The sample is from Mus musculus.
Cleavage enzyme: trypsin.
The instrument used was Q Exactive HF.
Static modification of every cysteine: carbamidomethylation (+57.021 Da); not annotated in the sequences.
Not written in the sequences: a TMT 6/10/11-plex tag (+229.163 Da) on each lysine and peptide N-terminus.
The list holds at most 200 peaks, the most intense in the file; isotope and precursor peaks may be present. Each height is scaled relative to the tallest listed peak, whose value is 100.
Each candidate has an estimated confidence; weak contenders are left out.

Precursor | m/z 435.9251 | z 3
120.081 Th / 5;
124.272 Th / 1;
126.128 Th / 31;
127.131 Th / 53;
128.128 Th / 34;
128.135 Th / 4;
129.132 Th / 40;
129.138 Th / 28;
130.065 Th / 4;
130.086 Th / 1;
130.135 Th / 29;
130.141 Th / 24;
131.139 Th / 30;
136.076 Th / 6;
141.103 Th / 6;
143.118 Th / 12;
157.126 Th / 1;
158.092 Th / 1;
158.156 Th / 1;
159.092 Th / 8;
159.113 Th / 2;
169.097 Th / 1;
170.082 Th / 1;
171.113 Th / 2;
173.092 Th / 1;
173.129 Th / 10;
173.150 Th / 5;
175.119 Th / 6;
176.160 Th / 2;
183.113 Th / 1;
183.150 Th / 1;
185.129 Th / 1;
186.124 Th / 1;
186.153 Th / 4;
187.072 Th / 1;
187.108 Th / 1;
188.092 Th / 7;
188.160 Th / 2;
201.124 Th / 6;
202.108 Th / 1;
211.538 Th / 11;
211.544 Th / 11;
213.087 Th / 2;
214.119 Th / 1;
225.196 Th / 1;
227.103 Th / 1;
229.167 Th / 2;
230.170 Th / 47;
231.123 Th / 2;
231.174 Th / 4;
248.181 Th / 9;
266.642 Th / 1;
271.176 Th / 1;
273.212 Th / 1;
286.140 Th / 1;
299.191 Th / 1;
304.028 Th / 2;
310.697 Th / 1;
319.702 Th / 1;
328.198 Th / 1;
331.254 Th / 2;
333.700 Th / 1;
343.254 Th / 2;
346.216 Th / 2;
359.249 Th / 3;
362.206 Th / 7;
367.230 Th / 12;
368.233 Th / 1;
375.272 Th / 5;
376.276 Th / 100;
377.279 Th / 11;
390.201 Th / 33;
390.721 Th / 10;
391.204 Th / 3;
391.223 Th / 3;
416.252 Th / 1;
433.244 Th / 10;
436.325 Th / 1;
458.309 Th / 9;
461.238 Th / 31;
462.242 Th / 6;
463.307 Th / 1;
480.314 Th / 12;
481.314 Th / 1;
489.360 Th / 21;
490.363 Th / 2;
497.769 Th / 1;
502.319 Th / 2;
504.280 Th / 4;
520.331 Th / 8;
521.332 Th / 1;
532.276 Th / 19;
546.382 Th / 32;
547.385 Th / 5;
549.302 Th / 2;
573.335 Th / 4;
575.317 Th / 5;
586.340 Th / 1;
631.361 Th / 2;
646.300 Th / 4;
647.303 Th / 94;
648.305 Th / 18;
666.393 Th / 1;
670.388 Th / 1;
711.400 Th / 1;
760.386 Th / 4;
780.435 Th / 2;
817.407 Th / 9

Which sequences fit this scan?
CAADLGLK (firm)

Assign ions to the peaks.
126.128 is reporter ion; 127.131 is reporter ion; 128.128 is reporter ion; 128.135 is reporter ion; 129.132 is reporter ion; 129.138 is reporter ion; 130.135 is reporter ion; 130.141 is reporter ion; 131.139 is reporter ion; 143.118 is internal LG-28; 171.113 is internal LG; 187.072 is internal AD; 230.170 is cleaved tag; 231.174 is cleaved tag iso1; 286.140 is internal DLG; 359.249 is y1-17; 362.206 is a1; 376.276 is y1; 377.279 is y1 iso1; 390.201 is b1; 391.204 is b1 iso1; 433.244 is a2; 461.238 is b2; 462.242 is b2 iso1; 489.360 is y2; 490.363 is y2 iso1; 504.280 is a3; 532.276 is b3; 546.382 is y3; 547.385 is y3 iso1; 647.303 is b4; 648.305 is b4 iso1; 760.386 is b5; 817.407 is b6

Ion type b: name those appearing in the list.
b1, b2, b3, b4, b5 and b6.